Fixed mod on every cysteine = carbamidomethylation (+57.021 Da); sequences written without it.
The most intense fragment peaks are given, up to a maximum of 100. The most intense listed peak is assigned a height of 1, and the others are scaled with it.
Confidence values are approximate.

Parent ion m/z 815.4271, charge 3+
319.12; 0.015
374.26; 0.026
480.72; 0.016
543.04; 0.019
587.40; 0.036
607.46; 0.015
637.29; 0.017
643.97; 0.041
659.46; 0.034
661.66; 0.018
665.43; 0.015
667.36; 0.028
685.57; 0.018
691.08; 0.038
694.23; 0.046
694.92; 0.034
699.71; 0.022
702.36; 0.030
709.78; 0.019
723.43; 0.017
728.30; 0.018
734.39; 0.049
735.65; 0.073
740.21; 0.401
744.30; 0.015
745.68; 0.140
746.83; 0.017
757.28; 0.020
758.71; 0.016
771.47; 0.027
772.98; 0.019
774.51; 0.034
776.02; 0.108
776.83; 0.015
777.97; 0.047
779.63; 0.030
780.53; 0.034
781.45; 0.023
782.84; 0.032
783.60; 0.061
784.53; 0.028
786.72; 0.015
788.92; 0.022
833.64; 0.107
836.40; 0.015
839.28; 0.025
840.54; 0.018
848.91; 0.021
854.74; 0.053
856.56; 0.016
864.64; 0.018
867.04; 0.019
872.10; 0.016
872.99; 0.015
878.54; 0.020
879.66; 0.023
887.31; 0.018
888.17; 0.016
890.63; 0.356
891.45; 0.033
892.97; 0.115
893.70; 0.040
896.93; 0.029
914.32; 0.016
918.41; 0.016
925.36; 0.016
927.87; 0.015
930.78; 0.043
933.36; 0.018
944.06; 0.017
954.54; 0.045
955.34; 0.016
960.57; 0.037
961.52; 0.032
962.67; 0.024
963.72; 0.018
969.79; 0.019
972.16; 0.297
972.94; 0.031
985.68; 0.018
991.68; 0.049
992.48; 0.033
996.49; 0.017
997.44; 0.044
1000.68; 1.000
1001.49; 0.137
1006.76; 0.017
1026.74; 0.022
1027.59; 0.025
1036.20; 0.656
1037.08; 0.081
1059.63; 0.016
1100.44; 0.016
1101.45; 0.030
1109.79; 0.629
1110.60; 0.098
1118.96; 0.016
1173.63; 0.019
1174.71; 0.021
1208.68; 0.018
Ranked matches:
1. LLFAGYNDYTINVWDVLKGSR (0.99)
Precursor error: +2.4 ppm
Intensity explained: 59%
Backbone bonds with an ion: 12 of 20
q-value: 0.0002
Observed mass: 2443.259 Da
Stretches of unproven order: Y9-T10, N12-V13, V16-R21
Fragment assignments:
659.46,y6
774.51,y7
960.57,y8
587.40,y10^2
643.97,y11^2
776.02,y13^2
833.64,y14^2
890.63,y15^2
972.16,y16^2
1000.68,y17^2
1036.20,y18^2
1109.79,y19^2
740.21,y19^3
374.26,b3

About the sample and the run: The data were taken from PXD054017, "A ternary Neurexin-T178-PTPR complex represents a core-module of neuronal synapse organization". Species in the dataset: Mus musculus and Rattus norvegicus. Experimental condition: material: brain membrane fraction; treatment: affinity purification with anti-GBRG2; method: Orbitrap Elite, CID top10. Digestion of the proteins employed trypsin. Spectra were acquired by CID fragmentation. MS2 resolution: low (0.5 m/z tolerance).